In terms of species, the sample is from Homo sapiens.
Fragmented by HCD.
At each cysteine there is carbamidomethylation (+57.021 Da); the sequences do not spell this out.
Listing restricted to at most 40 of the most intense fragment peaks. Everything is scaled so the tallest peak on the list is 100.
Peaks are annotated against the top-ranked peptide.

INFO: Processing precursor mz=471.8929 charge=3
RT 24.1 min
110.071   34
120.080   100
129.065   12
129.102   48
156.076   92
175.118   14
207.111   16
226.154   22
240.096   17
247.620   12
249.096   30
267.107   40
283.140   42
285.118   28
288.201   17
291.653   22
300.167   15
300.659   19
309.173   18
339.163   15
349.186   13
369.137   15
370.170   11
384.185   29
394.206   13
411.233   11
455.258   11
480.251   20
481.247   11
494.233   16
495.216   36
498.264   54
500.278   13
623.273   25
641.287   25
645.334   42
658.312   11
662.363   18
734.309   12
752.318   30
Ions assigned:
156.08 → y1
285.12 → y2
384.19 → y3
641.29 → y5
226.15 → b2
411.23 → b4
498.26 → b5
645.33 → b6
267.11 → y2-H2O
494.23 → y4-H2O
495.22 → y4-NH3
247.62 → y4-H2O++
623.27 → y5-H2O
752.32 → y6-NH3
394.21 → b4-NH3
480.25 → b5-H2O
283.14 → internal PGQ
370.17 → internal PGQS
110.07 → imm H
120.08 → imm F
Peptide call: KPGQSFQEQVEH, 0.99
Error: -8.2 ppm
Intensity explained: 66%
Backbone bonds with an ion: 8 of 11
Order not shown by the fragments: K1-P2, G3-Q4, E8-Q9